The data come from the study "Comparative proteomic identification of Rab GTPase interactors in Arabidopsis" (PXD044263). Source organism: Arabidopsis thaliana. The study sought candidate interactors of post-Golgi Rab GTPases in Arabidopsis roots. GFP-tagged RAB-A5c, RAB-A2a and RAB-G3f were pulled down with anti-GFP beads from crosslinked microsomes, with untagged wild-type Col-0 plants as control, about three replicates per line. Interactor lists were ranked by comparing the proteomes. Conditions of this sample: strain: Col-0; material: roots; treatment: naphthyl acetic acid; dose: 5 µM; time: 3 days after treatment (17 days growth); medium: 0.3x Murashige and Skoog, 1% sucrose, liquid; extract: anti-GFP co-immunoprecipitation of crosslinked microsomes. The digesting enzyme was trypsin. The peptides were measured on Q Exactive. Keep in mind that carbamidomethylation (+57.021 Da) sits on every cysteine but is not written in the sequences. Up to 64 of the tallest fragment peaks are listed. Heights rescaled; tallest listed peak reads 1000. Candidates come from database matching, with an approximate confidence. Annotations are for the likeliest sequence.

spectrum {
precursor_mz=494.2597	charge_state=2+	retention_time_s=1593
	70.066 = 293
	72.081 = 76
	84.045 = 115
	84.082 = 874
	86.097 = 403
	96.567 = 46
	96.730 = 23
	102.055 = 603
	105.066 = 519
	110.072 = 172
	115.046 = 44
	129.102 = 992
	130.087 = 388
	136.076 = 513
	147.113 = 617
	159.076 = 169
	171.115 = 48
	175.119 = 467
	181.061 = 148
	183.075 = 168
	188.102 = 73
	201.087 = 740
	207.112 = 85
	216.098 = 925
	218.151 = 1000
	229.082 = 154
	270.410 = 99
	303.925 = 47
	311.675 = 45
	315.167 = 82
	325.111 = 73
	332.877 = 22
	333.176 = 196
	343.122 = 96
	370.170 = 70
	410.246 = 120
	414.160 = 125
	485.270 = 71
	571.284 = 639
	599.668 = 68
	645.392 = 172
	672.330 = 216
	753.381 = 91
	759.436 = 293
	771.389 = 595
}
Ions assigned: imm. E-H2O at 84.045 | imm. K-NH3 at 84.082 | imm. L/I at 86.097 | imm. E at 102.055 | y1-H2O at 129.102 | y1-NH3 at 130.087 | y1 at 147.113 | a2 at 201.087 | y2 at 218.151 | b2 at 229.082 | y3-H2O at 315.167 | b3-H2O at 325.111 | y3 at 333.176 | b3 at 343.122 | b4 at 414.160 | y6 at 645.392 | y7 at 759.436
Ranking:
1) (ac)-GENALKDAK (confidence 85%)
2) something unlisted (confidence 15%)
Modifications: acetylation on the N-terminus; Molecular formula: C41H70N12O16; Explained intensity: 54%; Protein match: Keratin, type II cytoskeletal 1 (KRT1, P04264); Protein positions: 433-441; Species: Homo sapiens; Residues whose order the peaks leave open: G1-E2, L5-K6